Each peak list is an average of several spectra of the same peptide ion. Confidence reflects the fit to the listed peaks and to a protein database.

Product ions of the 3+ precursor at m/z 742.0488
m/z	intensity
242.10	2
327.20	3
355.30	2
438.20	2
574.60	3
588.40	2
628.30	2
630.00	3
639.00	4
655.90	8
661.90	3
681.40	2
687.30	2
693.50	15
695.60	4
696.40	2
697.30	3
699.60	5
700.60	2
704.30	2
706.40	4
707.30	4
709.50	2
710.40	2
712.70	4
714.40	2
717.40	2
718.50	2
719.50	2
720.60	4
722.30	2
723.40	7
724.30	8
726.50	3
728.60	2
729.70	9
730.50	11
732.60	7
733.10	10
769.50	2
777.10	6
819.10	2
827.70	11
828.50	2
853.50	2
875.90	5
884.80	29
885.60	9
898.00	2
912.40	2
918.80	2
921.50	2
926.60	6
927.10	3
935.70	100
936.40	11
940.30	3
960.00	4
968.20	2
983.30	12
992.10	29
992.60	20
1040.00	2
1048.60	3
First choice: AGLLTDTYLEC(cam)HYVSQIIK [99%]
Formula: C100H158N24O31S; Explained intensity: 48%; Cleavages seen: 10 of 18; Residues the ladder does not order: A1-G2, C11-Y13, V14-K19
Assigned peaks: {"y15^2+": 935.70, "y14^2+": 884.80, "y16^2+": 992.10, "b17^2+ or y16-H2O^2+": 983.30, "y13^2+": 827.70, "y12^2+": 777.10, "y10^2+": 639.00, "y11^2+": 695.60, "y9^2+": 574.60, "y17^2+": 1048.60, "y6": 687.30}

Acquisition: The specimen is from Schizosaccharomyces pombe. The method of fragmentation was CID. Fragment masses are of low resolution, good to about 0.5 m/z.